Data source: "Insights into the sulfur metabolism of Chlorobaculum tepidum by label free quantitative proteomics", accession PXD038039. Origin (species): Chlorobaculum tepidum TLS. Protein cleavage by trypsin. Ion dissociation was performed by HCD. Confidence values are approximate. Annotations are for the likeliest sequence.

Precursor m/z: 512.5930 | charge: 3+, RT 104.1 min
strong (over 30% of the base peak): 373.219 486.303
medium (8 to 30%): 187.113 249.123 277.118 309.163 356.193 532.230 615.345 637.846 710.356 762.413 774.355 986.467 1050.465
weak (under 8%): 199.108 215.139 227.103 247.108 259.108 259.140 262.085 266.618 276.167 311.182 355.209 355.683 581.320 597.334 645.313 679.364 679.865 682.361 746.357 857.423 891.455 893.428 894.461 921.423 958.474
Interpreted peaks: y3 373.22 | y4 486.30 | y5 615.35 | b7 774.36 | y6 762.41 | b9 1050.47 | b9-CH4SO 986.47 | y3-NH3 356.19 | y10^2+ 637.85 | b7-CH4SO 710.36 | internal EF 277.12 | y3^2+ 187.11 | b5 532.23 | internal EF-CO 249.12 | b8 921.42 | y7 891.46 | b6 645.31 | y2 276.17 | a7 746.36 | internal PT 199.11 | b5^2+ 266.62 | y2-NH3 259.14 | y5-H2O 597.33 | y3-H2O 355.21 | internal EF-H2O 259.11 | b3 262.09 | a8 893.43 | b8-CH4SO 857.42
Likeliest peptide: GGM[Oxidation]NRLEFEIPTR
Confidence: 99%
Mods: oxidation on M3 | Error: +0.6 ppm | Intensity explained: 87% | Bond coverage: 8 of 12 | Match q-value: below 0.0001 | Species: Chlorobaculum tepidum | Observed mass: 1534.757 Da